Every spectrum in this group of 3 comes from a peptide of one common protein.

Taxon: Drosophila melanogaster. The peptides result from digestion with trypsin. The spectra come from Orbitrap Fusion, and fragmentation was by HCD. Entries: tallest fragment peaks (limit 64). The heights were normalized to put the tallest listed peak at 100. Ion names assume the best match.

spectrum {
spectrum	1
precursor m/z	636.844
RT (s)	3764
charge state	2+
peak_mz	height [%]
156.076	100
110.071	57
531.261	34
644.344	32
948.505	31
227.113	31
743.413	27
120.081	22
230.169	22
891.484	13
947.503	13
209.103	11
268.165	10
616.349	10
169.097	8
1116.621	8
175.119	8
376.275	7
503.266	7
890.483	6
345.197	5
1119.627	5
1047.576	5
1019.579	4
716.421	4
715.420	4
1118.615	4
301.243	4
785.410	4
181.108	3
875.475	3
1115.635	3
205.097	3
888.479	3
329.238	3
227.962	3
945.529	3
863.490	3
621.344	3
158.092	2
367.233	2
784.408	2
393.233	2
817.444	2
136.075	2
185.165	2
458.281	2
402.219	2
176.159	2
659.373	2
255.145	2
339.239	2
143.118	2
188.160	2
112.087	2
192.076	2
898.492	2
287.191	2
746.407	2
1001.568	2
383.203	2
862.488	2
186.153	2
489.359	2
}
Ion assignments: y1 +H 156.076; y2 +A 227.113; y4 +GV 383.203; b1 +[+229.1629]-D 345.197; b2 +G 402.219; b3 +E 531.261; b4 +I 644.344; b5 +V 743.413; b6 +F 890.483; b7 +G 947.503; y2-H2O 209.103; a3 503.266; a4 616.349; a5 715.420; a6 862.488; int FG 205.097; Imm-H 110.071; Imm-F 120.081; intact tag 230.169
Ranked matches:
#1 [+229.1629]-DGEIVFGVAH, 99%

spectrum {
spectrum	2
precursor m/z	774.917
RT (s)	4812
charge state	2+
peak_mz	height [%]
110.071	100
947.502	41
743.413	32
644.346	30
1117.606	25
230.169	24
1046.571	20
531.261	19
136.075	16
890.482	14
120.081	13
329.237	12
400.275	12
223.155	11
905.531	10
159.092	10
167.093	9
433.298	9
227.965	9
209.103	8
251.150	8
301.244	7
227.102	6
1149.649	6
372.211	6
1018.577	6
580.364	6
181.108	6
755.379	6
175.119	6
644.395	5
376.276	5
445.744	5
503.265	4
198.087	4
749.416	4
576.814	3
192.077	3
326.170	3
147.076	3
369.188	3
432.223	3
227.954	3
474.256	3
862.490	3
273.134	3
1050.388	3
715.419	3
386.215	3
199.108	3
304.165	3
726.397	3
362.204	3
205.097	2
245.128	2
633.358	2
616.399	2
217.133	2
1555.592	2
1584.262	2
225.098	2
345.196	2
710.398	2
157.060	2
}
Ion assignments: y3 +HIY 432.223; y4 +A 503.265; y9 1018.577; b1 +[+229.1629]-D 345.196; b3 +GE 531.261; b4 +I 644.346; b5 +V 743.413; b6 +F 890.482; b7 +G 947.502; b8 +V 1046.571; b9 +A 1117.606; a5 715.419; a6 862.490; int AH-CO 181.108; int FG 205.097; int AH 209.103; int HI-CO 223.155; int HI 251.150; int VFG 304.165; Imm-H 110.071; Imm-F 120.081; Imm-Y 136.075; intact tag 230.169
Ranked matches:
#1 [+229.1629]-DGEIVFGVAHIY, 99%

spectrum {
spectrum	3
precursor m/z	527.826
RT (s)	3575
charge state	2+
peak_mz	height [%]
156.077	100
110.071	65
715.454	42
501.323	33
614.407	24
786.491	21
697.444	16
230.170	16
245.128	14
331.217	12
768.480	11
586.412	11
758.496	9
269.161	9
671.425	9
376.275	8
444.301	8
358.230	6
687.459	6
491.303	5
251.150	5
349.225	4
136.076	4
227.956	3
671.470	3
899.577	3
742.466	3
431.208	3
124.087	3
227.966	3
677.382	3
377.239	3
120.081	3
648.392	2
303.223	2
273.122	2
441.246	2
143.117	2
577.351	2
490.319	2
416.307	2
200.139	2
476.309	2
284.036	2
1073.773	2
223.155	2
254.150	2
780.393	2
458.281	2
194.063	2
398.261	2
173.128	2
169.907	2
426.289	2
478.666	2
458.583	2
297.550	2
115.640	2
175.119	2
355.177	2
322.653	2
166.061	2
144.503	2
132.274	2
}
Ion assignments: y1 +H 156.077; y2 +L 269.161; y4 +TA 441.246; b1 +[+229.1629]-T 331.217; b2 +L 444.301; b3 +G 501.323; b4 +I 614.407; b5 +T 715.454; b6 +A 786.491; b7 +L 899.577; y2-H2O 251.150; b2-H2O 426.289; b5-H2O 697.444; b6-H2O 768.480; a1 303.223; a2 416.307; a4 586.412; a5 687.459; a6 758.496; Imm-H 110.071; intact tag 230.170
Ranked matches:
#1 [+229.1629]-TLGITALH, 99%

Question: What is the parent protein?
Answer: Small ribosomal subunit protein uS11A (RpS14a, C0HKA0).

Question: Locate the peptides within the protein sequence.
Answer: DGEIVFGVAH (23-32), DGEIVFGVAHIY (23-34), TLGITALH (87-94).

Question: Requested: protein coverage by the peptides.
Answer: 20 of its 151 residues (13%).